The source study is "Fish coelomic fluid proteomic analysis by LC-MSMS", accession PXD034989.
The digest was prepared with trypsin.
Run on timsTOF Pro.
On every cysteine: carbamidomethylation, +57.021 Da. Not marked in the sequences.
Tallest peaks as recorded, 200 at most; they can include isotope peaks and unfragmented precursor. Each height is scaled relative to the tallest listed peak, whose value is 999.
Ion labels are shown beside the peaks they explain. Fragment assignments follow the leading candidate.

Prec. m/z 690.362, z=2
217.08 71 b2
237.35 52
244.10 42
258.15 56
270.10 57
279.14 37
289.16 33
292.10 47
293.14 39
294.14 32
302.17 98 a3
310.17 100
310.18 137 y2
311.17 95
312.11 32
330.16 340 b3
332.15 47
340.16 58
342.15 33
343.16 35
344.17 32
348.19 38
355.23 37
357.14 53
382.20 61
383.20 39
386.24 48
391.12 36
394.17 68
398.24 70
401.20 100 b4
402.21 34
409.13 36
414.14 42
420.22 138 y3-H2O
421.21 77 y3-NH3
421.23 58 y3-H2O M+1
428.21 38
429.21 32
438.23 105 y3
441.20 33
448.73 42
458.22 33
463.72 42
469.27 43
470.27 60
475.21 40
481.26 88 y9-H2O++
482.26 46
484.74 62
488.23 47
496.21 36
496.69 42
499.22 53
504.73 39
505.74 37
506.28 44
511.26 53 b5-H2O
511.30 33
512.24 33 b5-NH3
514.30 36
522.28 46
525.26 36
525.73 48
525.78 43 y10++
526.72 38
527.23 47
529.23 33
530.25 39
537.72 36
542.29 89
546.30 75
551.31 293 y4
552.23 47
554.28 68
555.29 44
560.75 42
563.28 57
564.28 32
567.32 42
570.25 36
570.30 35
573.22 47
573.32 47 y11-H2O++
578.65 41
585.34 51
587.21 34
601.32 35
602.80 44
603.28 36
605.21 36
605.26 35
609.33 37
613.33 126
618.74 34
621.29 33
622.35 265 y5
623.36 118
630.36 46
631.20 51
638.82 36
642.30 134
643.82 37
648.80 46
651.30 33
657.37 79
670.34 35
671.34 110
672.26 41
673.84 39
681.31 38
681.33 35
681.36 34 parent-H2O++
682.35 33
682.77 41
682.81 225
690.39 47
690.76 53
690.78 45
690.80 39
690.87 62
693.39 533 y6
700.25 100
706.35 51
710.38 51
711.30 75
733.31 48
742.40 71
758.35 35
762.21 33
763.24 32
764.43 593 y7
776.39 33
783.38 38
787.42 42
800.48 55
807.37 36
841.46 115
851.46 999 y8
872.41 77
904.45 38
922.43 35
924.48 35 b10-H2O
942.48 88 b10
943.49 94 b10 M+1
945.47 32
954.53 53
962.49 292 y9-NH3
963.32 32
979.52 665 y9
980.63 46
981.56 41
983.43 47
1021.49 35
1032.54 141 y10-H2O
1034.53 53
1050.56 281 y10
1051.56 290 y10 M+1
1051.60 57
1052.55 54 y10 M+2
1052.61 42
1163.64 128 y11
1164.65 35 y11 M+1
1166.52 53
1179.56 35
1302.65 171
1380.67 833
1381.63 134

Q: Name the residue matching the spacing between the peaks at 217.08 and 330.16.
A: Observed 113.08, residue mass 113.08, matched to leucine or isoleucine (L/I).

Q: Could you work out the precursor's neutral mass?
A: 1378.709 Da; that is (m/z − 1.00728) times 2.

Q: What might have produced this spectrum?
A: SELAQSAAALQYK
Confidence: 99%
Competing matches: n/a